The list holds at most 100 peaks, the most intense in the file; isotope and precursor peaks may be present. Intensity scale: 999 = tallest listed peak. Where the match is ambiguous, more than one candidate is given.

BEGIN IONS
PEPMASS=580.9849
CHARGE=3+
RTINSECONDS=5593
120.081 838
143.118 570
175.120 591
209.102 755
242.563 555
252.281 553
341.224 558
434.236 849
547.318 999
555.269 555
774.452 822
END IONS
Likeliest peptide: AHAAGFLEGINLLASTR [probable, 90%]
Mass error: +0.6 ppm; Matched intensity: 71%; Bonds covered: 6 of 16; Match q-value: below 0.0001; Precursor neutral mass: 1739.933 Da; Stretches of unproven order: A1-H2, A3-F6, L7-I10, N11-L12, A14-T16
Peak assignments: 175.120 y1, 434.236 y4, 547.318 y5, 774.452 y7, 209.102 b2, 555.269 b6, 120.081 immonium F

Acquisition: Sample species: Microbacterium sp. LEw-1055. The sample: strain: Viu22. For digestion, trypsin was used. These spectra were measured on Q Exactive HF.